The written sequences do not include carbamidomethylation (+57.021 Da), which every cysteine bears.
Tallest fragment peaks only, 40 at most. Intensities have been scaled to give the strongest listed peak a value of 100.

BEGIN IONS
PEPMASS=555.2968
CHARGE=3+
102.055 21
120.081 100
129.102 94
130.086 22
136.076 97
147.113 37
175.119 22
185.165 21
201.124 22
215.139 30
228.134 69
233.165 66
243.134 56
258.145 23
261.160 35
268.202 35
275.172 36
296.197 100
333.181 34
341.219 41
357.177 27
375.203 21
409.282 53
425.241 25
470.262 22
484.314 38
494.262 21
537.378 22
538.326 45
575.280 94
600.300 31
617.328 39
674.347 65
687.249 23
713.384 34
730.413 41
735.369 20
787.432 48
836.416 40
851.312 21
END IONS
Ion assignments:
- y1, 147.113
- y2, 275.172
- y5, 575.280
- y6, 674.347
- y7, 787.432
- b2, 261.160
- b5, 617.328
- b6, 730.413
- y1-H2O, 129.102
- y1-NH3, 130.086
- y2-NH3, 258.145
- b5-NH3, 600.300
- b6-NH3, 713.384
- a2, 233.165
- int. IEN, 357.177
- int. IENI, 470.262
- E immonium, 102.055
- F immonium, 120.081
Interpretation: LFIENIM(+15.99)IVGQDQK, probability 99%
Chemical formula: C74H122N18O23S | Theoretical neutral mass: 1662.8651 Da | Error: +2.1 ppm | Share of listed intensity explained: 49% | Backbone bonds with an ion: 8 of 13

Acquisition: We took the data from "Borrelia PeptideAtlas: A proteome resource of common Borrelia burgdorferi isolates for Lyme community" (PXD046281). Organism: Borreliella burgdorferi.